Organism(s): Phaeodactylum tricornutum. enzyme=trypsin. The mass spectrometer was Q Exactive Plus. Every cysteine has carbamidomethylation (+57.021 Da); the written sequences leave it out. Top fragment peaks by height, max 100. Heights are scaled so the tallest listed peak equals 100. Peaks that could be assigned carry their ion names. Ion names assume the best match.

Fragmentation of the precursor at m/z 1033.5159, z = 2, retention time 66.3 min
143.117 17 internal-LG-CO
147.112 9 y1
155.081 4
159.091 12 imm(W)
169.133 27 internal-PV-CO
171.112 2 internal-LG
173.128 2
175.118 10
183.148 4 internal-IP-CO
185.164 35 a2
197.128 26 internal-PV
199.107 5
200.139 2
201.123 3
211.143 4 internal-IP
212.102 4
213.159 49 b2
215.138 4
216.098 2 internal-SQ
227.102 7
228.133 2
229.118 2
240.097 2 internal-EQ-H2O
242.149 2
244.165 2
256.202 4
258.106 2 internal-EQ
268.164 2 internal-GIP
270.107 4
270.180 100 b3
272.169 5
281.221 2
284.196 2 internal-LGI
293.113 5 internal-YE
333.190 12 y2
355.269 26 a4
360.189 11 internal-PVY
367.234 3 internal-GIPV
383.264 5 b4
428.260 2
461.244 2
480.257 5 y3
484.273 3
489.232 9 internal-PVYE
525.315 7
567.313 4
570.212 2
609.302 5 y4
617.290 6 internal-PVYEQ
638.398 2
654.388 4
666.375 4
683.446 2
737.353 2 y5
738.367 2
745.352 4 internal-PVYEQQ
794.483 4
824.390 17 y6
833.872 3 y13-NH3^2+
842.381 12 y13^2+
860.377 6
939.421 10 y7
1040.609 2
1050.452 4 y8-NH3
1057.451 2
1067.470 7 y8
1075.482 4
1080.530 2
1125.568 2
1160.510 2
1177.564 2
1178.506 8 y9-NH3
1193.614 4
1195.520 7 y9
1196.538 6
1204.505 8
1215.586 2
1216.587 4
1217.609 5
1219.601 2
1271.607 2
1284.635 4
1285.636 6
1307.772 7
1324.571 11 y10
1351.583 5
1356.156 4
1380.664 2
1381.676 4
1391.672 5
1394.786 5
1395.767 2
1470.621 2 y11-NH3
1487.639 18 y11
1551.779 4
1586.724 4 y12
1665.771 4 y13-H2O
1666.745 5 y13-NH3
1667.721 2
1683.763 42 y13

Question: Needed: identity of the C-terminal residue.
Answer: Lysine, written K.

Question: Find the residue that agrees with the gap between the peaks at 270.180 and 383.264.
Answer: Measured gap 113.084 versus residue mass 113.084: a match to leucine or isoleucine (L/I).

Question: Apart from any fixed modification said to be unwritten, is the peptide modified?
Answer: No, none to report.

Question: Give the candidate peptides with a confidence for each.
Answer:
  VLGIPVYEQQDSQEFWK - near certain, 99%

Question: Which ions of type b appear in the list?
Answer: b2, b3 and b4.

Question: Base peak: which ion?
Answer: Identity of m/z 270.180: b3 - the first 3 residues (VLG), charge 1+.